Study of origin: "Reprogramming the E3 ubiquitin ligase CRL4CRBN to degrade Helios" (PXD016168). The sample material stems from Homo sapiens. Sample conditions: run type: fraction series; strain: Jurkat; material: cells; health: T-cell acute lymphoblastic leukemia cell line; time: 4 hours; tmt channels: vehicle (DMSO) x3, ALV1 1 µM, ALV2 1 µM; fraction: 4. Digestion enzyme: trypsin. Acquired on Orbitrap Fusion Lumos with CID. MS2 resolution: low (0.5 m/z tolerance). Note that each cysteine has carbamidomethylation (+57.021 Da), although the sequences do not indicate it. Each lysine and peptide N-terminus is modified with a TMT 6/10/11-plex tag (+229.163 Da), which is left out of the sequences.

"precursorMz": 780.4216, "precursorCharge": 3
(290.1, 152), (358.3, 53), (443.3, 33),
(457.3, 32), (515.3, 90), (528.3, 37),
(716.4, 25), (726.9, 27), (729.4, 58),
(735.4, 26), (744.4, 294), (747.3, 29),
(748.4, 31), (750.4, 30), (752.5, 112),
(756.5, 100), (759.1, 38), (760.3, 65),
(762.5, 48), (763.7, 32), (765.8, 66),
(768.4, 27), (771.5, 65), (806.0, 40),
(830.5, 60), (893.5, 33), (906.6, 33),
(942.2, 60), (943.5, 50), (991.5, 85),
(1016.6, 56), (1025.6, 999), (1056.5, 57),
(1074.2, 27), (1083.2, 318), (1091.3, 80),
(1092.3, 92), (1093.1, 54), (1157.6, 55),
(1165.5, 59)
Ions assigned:
- 290.1: y(2)
- 729.4: y(7)
- 443.3: y(8)^2+
- 906.6: y(17)^2+
- 942.2: y(18)^2+
- 991.5: y(19)^2+
- 358.3: b(1)
- 457.3: b(2)
- 528.3: b(3)
- 830.5: b(6)
- 943.5: b(7)
- 1056.5: b(8)
- 1157.6: b(9)
- 806.0: b(13)^2+
- 1025.6: b(18)^2+
- 1083.2: b(19)^2+
- 1165.5: y(11)-NH3
- 1016.6: b(18)-H2O^2+
Proposed sequence: QVASSQLLTPAERPGGLDDR, 0.99
Modifications: only the fixed ones; Chemical formula: C96[13C]4H168N29[15N]O34; Calculated monoisotopic mass: 2338.2444 Da; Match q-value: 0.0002; Protein: BCL-6 corepressor-like protein 1 (BCORL1, Q5H9F3); Neutral mass: 2338.243 Da